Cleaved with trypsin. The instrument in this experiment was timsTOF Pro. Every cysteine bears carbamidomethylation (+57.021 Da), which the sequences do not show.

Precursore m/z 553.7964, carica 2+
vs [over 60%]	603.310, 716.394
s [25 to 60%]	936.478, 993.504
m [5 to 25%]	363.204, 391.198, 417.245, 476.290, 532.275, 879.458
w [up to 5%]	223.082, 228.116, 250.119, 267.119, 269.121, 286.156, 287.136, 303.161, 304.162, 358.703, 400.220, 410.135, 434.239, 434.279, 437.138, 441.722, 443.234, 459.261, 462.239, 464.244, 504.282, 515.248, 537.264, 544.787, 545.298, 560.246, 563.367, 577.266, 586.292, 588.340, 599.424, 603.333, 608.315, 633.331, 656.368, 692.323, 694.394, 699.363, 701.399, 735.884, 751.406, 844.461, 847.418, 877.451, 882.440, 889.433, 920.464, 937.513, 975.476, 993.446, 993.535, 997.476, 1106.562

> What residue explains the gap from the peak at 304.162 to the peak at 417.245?
Gap of 113.083 observed, consistent with residue mass 113.084 for leucine or isoleucine (L/I).

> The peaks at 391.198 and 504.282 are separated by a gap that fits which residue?
Between the peaks lies a gap of 113.084, matching leucine or isoleucine (L/I), for which the residue mass is 113.084.

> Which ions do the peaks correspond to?
ion	m/z
y5	603.31
y6	716.39
y9	993.50
y8	936.48
a4	363.20
y4	532.28
y3	417.25
y7	879.46
b4	391.20
a5	476.29
y6-NH3	699.36
y2-NH3	287.14
b5	504.28
y4-NH3	515.25
y6^2+	358.70
y2	304.16
y3-NH3	400.22
p-H2O^2+	544.79

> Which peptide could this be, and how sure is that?
#1 LGGYIADLER - 0.99

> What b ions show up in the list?
b4 and b5.

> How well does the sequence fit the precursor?
The m/z should be 553.7957 in theory, so the error is +1.3 ppm.

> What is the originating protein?
Structural maintenance of chromosomes protein (EDS130_LOCUS5709, A0A813SWH6, Adineta ricciae), residues 447 to 456; the same sequence is also encoded elsewhere (other genes: 5).

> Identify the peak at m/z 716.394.
The signal at m/z 716.394 corresponds to y6, namely the last 6 residues (IADLER), charge 1+.